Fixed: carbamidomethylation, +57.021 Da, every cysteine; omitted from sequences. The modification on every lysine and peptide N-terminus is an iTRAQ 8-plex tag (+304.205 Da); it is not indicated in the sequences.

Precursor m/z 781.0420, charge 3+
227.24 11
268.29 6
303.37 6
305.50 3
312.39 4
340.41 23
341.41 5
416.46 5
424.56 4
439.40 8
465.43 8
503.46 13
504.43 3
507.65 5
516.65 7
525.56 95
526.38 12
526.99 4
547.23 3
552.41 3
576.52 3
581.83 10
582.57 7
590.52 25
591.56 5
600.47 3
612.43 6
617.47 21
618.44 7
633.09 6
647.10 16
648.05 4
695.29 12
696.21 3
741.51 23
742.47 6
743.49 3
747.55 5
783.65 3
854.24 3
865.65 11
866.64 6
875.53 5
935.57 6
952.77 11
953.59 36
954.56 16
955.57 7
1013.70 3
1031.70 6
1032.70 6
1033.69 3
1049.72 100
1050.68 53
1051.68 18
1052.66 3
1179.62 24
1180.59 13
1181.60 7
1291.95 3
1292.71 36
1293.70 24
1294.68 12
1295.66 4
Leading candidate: CM(ox)EPDPEIPSTFNSLQR [firm, 99%]
Elemental formula: C92[13C]7H157N26[15N]O34S2 | Theoretical neutral mass: 2340.1033 Da | Share of listed intensity explained: 66% | Precursor neutral mass: 2340.104 Da | Stretches of unproven order: P4-D5, T11-F12, Q16-R17
Ions assigned:
227.24 11 ?
268.29 6 ?
303.37 6 y2
305.50 3 ?
312.39 4 ?
340.41 23 ?
341.41 5 ?
416.46 5 y3
424.56 4 ?
439.40 8 ?
465.43 8 b1
503.46 13 y4
504.43 3 y4 iso1
507.65 5 ?
516.65 7 ?
525.56 95 y9++
526.38 12 ?
526.99 4 ?
547.23 3 ?
552.41 3 ?
576.52 3 ?
581.83 10 y10++
582.57 7 ?
590.52 25 b7++
591.56 5 ?
600.47 3 y5-NH3
612.43 6 b2
617.47 21 y5
618.44 7 y5 iso1
633.09 6 ?
647.10 16 ?
648.05 4 ?
695.29 12 y12++ or b9++
696.21 3 ?
741.51 23 b3
742.47 6 b3 iso1
743.49 3 ?
747.55 5 y6-NH3
783.65 3 ?
854.24 3 ?
865.65 11 y7
866.64 6 y7 iso1
875.53 5 ?
935.57 6 ?
952.77 11 y8
953.59 36 b5
954.56 16 b5 iso1
955.57 7 ?
1013.70 3 ?
1031.70 6 y9-H2O
1032.70 6 ?
1033.69 3 ?
1049.72 100 y9
1050.68 53 ?
1051.68 18 ?
1052.66 3 ?
1179.62 24 b7
1180.59 13 b7 iso1
1181.60 7 ?
1291.95 3 y11
1292.71 36 b8
1293.70 24 b8 iso1
1294.68 12 ?
1295.66 4 ?

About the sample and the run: The sample was sourced from Rattus rattus. For digestion, trypsin was used. Fragmentation: CID; instrument: LTQ Orbitrap Velos. The fragment scans are low resolution (about ±0.5 m/z).